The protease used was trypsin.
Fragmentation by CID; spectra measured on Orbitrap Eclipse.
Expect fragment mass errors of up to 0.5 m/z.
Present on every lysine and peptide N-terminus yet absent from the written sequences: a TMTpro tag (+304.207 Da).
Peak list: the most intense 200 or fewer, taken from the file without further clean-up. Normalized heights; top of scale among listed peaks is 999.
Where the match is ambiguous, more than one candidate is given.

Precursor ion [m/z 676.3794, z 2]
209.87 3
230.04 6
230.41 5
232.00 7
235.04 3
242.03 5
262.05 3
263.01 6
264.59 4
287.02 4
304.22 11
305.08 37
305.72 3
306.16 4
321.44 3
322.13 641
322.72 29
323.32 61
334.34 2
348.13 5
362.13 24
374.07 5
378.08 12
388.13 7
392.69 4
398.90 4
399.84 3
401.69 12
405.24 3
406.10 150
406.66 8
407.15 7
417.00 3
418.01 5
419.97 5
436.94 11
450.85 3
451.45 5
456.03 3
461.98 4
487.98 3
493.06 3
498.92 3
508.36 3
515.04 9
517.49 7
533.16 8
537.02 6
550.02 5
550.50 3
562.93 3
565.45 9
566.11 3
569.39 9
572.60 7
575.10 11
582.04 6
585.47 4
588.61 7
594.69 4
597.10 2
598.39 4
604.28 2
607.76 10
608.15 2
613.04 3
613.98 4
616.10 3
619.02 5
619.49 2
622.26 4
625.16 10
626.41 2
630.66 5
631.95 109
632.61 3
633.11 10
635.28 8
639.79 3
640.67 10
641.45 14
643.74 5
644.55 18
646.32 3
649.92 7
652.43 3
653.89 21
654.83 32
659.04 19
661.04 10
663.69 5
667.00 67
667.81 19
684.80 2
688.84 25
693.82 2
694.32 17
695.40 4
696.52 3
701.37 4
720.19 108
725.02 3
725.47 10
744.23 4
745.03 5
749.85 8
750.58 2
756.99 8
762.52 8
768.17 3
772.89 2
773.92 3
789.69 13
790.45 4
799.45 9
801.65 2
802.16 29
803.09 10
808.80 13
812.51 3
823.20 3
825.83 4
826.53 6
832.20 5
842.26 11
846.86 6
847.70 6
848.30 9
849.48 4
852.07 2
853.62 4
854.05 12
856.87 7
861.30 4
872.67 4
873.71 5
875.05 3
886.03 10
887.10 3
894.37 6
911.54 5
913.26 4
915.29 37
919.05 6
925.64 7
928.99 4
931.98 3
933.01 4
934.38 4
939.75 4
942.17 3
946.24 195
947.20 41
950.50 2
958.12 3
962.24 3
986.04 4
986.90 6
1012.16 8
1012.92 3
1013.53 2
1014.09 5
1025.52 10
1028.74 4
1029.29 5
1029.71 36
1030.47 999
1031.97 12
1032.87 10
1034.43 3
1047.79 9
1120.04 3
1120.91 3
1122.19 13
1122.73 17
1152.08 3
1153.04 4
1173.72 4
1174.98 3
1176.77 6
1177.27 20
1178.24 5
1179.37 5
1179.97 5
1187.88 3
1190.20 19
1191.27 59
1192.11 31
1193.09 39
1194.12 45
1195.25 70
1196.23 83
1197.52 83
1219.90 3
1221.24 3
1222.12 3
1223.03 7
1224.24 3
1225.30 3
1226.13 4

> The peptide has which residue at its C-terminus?
That is arginine (R).

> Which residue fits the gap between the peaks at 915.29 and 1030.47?
That is a gap of 115.18, so it matches aspartate (D) (residue mass 115.03).

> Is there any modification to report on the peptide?
Nope.

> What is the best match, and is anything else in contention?
1. TPEGLLDFR	probable

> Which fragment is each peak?
ion	m/z
y2-NH3	305.08
y2	322.13
b1	406.10
b3	631.95
y6	720.19
b5	802.16
b5 isotope	803.09
b6	915.29
y8	946.24
y8 isotope	947.20
b7	1030.47

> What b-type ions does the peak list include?
b1, b3, b5, b6 and b7.

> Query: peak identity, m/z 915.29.
Ion: b6. m/z: 915.29. Corresponds to the first 6 residues (TPEGLL), charge 1+.

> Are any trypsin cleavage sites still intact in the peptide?
No site was missed.

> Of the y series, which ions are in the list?
y2, y6 and y8.